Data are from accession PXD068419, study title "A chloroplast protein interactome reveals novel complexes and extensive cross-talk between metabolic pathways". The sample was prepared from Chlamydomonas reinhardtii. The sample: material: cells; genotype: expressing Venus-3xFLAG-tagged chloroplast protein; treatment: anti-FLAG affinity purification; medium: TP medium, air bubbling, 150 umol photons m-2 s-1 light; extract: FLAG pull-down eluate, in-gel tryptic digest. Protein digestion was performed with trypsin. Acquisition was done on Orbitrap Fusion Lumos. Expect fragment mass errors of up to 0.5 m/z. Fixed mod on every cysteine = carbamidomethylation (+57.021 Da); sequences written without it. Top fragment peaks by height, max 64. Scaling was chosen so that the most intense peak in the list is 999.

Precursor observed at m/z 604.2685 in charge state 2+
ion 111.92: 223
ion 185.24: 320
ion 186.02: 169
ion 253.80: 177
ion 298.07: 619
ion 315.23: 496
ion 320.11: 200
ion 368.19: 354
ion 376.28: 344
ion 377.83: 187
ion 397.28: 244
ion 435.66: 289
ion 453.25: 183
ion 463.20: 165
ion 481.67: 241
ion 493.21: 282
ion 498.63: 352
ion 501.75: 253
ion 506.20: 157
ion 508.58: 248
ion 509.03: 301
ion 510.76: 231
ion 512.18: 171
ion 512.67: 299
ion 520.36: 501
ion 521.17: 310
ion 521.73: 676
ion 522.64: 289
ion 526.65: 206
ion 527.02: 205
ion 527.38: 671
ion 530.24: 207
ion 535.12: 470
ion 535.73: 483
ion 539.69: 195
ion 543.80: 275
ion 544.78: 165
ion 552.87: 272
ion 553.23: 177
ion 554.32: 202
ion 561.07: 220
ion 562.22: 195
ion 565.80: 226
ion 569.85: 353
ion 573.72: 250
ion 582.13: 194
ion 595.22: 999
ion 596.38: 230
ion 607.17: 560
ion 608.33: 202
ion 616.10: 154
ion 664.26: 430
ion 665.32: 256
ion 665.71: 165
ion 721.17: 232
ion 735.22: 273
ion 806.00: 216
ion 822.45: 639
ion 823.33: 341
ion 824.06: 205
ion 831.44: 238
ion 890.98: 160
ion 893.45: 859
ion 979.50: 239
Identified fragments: 376.28: y(4), 463.20: y(5) +S, 520.36: y(6) +G, 607.17: y(7) +S, 664.26: y(8) +G, 822.45: y(10) +GT, 893.45: y(11) +A, 315.23: b(3) +QGE, 298.07: b(3)-NH3, 368.19: b(4)-H2O, 595.22: precursor-H2O^2, 608.33: y(7) M+1, 823.33: y(10) M+1
Match: QGEAGTGSGSGSGR, probability 99%
Formula: C44H74N18O22 | Mass error: -0.0 ppm | Share of listed intensity explained: 33% | Bond coverage: 7 of 13 | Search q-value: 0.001 | From protein: VOC domain-containing protein (CHLRE_09g400293v5, A0A2K3DEY0) | Protein positions: 437-450 | Organism: Chlamydomonas reinhardtii | Observed mass: 1206.522 Da